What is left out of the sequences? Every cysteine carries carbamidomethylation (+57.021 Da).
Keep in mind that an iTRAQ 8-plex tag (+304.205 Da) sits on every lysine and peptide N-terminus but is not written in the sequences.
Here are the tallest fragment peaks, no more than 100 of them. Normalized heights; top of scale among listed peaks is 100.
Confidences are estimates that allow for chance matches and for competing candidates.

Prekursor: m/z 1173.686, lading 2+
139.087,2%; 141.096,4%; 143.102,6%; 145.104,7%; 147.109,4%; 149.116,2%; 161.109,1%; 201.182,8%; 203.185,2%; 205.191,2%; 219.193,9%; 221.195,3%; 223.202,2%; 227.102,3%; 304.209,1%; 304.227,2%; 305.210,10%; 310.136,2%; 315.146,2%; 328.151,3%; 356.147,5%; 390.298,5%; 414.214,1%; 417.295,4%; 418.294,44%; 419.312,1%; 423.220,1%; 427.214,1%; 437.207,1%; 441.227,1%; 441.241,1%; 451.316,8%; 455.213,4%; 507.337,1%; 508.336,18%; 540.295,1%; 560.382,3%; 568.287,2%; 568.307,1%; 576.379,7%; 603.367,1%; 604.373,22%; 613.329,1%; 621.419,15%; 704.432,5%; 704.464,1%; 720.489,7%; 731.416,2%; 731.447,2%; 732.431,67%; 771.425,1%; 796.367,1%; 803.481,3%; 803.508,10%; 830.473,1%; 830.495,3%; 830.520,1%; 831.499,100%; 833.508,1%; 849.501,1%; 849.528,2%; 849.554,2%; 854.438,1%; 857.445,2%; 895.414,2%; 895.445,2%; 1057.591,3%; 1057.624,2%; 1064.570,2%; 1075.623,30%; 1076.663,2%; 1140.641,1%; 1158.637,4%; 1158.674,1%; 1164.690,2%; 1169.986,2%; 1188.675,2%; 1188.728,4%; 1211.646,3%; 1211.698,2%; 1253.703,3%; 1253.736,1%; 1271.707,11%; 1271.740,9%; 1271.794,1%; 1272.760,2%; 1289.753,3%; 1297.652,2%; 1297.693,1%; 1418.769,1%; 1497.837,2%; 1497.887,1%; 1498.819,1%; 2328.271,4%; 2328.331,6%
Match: LWQVPETLPEEVLGK
Est. probability: 0.99
Modifications: only the fixed ones
Matched intensity: 70%
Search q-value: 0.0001
Neutral mass: 2345.357 Da
Ion assignments:
| m/z | ion |
|---|---|
| 831.499 | b4 |
| 732.431 | b3 |
| 418.294 | b1 |
| 1075.623 | y7 |
| 604.373 | b2 |
| 508.336 | y2 |
| 621.419 | y3 |
| 803.508 | a4 |
| 305.210 | intact tag |
| 1271.740 | y9-H2O |
| 451.316 | y1 |
| 576.379 | a2 |
| 720.489 | y4 |
| 704.432 | a3 |
| 390.298 | a1 |
| 455.213 | internal PEEV |
| 1158.637 | b7 |
| 227.102 | internal PE |
| 1057.591 | b6 |
| 328.151 | internal PET |
| 1253.703 | b8-H2O |
| 1289.753 | y9 |
| 310.136 | internal PET-H2O |
| 849.528 | y5 |
| 315.146 | internal WQ |
| 427.214 | internal VPET |
| 1498.819 | y11-NH3 |
| 414.214 | internal WQV |

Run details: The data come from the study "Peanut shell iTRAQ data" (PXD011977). Biological source: Arachis hypogaea. Conditions of this sample: run type: fraction series; material: shell; extract: high-pH reversed-phase peptide fraction; itraq channels: mixed treatment conditions. The protein sample was treated with trypsin for digestion. Instrument: TripleTOF 5600.